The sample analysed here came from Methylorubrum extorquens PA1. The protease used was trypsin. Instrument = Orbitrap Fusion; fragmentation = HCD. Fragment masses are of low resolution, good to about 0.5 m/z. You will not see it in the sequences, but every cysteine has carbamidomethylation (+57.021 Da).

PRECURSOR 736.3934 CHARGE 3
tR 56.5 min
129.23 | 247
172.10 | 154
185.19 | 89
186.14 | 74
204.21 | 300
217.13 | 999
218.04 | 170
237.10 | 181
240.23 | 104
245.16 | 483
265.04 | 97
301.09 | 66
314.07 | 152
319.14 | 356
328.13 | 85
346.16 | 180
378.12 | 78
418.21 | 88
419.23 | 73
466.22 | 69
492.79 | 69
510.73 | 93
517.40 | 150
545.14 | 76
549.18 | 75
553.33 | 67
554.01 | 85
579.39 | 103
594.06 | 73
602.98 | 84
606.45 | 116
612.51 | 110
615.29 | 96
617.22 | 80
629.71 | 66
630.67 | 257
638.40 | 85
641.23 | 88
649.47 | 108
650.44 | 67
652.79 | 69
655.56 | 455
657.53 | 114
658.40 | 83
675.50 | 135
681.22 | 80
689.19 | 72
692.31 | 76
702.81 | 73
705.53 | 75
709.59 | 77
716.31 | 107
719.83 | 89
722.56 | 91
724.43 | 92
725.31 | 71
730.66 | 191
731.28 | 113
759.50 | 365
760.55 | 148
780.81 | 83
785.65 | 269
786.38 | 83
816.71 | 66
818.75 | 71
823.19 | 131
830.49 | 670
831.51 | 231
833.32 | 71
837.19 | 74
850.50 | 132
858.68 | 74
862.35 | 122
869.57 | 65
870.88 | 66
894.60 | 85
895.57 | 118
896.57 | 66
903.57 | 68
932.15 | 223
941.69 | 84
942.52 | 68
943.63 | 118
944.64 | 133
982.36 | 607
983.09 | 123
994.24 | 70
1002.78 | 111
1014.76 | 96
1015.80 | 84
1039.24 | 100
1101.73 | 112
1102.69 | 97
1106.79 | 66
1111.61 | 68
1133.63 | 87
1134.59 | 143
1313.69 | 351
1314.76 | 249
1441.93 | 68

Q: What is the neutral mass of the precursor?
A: The expression (m/z − 1.00728) × 3 evaluates to 2206.158 Da.

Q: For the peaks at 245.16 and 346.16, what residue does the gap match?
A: A residue mass of 101.05, that of threonine (T), matches the observed gap of 101.00.

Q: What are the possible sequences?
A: MLTYEKKPDSAIAEIVVDGK
Certainty: 99%

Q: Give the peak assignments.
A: 204.21: y2, 217.13: a2, 245.16: b2, 301.09: y3-18, 319.14: y3, 328.13: b3-18, 346.16: b3, 418.21: y4, 517.40: y5, 554.01: b9^2+, 630.67: b17^3+, 638.40: b5, 657.53: y13^2+, 730.66: p-18^3+, 759.50: y7, 760.55: y7 M+1, 785.65: y15^2+, 830.49: y8, 831.51: y8 M+1, 894.60: b7, 895.57: b16^2+, 943.63: y9, 982.36: y18^2+, 1002.78: b18^2+, 1101.73: y11, 1102.69: y11 M+1, 1313.69: y13, 1314.76: y13 M+1, 1441.93: y14

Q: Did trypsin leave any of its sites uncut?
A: 1 in total, after K6.